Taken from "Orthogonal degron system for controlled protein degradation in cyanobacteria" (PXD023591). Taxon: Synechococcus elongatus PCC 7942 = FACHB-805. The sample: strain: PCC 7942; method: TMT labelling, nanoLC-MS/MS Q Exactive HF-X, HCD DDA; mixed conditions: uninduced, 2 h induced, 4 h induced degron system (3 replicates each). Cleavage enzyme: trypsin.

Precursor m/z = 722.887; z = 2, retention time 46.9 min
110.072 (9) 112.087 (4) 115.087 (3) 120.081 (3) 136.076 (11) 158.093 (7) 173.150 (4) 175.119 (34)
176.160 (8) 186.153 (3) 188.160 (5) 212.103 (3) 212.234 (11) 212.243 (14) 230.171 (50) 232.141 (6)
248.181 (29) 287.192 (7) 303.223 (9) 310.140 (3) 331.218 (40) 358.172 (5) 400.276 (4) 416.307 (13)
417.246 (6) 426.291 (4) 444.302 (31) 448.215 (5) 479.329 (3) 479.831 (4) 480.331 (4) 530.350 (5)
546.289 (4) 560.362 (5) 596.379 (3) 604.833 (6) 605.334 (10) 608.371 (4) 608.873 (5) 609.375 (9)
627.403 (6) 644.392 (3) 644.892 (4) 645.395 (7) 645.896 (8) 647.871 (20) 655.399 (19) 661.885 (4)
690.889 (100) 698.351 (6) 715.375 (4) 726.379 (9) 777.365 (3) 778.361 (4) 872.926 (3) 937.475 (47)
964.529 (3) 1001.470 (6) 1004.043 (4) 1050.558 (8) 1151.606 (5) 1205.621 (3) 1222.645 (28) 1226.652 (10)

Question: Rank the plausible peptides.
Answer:
- (tmt)-TIPNPM(ox)ELER	0.99

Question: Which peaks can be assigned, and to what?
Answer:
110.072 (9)[?] 112.087 (4)[Imm-R-NH3] 115.087 (3)[?] 120.081 (3)[?] 136.076 (11)[?] 158.093 (7)[y1-NH3] 173.150 (4)[?] 175.119 (34)[y1]
176.160 (8)[?] 186.153 (3)[?] 188.160 (5)[?] 212.103 (3)[?] 212.234 (11)[?] 212.243 (14)[?] 230.171 (50)[tag ion] 232.141 (6)[?]
248.181 (29)[?] 287.192 (7)[?] 303.223 (9)[a1] 310.140 (3)[?] 331.218 (40)[b1] 358.172 (5)[?] 400.276 (4)[?] 416.307 (13)[a2]
417.246 (6)[y3] 426.291 (4)[b2-H2O] 444.302 (31)[b2] 448.215 (5)[?] 479.329 (3)[?] 479.831 (4)[?] 480.331 (4)[?] 530.350 (5)[?]
546.289 (4)[y4] 560.362 (5)[?] 596.379 (3)[?] 604.833 (6)[?] 605.334 (10)[?] 608.371 (4)[?] 608.873 (5)[?] 609.375 (9)[?]
627.403 (6)[a4] 644.392 (3)[?] 644.892 (4)[?] 645.395 (7)[?] 645.896 (8)[?] 647.871 (20)[?] 655.399 (19)[b4] 661.885 (4)[?]
690.889 (100)[precursor-CH4SO++] 698.351 (6)[?] 715.375 (4)[?] 726.379 (9)[y6-CH4SO] 777.365 (3)[?] 778.361 (4)[?] 872.926 (3)[?] 937.475 (47)[y8-CH4SO]
964.529 (3)[b7-CH4SO] 1001.470 (6)[y8] 1004.043 (4)[?] 1050.558 (8)[y9-CH4SO] 1151.606 (5)[?] 1205.621 (3)[?] 1222.645 (28)[?] 1226.652 (10)[?]

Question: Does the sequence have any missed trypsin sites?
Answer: No missed sites.

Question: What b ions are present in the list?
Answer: b1, b2 and b4.